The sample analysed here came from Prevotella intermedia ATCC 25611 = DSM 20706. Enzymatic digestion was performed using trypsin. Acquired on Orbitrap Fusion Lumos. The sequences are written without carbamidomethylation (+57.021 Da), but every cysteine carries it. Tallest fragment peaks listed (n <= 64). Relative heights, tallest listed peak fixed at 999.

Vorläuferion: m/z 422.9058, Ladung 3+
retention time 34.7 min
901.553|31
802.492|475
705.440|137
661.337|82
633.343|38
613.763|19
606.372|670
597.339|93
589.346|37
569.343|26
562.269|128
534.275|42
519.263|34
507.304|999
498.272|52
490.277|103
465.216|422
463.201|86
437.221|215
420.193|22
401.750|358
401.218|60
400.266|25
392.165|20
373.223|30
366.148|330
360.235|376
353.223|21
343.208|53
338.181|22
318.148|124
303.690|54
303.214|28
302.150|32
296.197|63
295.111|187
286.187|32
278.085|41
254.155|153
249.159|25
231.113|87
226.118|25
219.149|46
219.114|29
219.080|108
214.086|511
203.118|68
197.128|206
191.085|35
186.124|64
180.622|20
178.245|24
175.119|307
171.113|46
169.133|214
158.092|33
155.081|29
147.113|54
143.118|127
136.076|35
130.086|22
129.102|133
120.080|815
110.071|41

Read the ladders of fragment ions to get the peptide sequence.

Precursor m/z = 422.9058, charge = 3+, neutral mass = 1265.696 Da.

y ladder as read from the C-terminus, with water plus a proton (19.018) as the base:
y1 175.119: +156.101 = R
y2 303.214: +128.095 = K
y3 360.235: +57.021 = G
y4 507.304: +147.069 = F
y5 606.372: +99.068 = V
y6 705.440: +99.068 = V
y7 802.492: +97.052 = P
y8 901.553: +99.061 = V
Subtract the last y ion from the whole peptide (MH+): 365.15 = a gap of unknown composition

With a proton (1.007) as the starting point, the b ladder from the N-terminus reads:
b2 295.111: +294.104 = a mass that would fit F + M(+15.99), or M + Y
b3 366.148: +71.037 = A
b4 465.216: +99.068 = V
b5 562.269: +97.053 = P
b6 661.337: +99.068 = V

So far the sequence reads [gap 294.104]AVPVVFGKR, with masses in place of the unread parts.

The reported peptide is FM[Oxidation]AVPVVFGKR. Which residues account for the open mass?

Gap 294.104 -> FM[Oxidation] (294.104)
Its calculated mass is 1265.695 Da, and the precursor gives 1265.696.

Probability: 99%
Peak identities: 120.08 Imm-F; 143.12 int AV-CO; 158.09 y1-NH3; 169.13 int VP-CO; 171.11 int AV; 175.12 y1; 180.62 y3++; 186.12 int GK; 191.09 int M[Oxidation]A-CO; 197.13 int VP; 219.08 int M[Oxidation]A; 231.11 b2-CH4SO; 254.16 y4++; 286.19 y2-NH3; 295.11 b2; 296.20 int VPV; 302.15 b3-CH4SO; 303.21 y2; 303.69 y5++; 318.15 int M[Oxidation]AV; 343.21 y3-NH3; 353.22 y6++; 360.24 y3; 366.15 b3; 401.22 b4-CH4SO; 401.75 y7++; 437.22 a4; 465.22 b4; 490.28 y4-NH3; 498.27 b5-CH4SO; 507.30 y4; 534.28 a5; 562.27 b5; 589.35 y5-NH3; 597.34 b6-CH4SO; 606.37 y5; 633.34 a6; 661.34 b6; 705.44 y6; 802.49 y7; 901.55 y8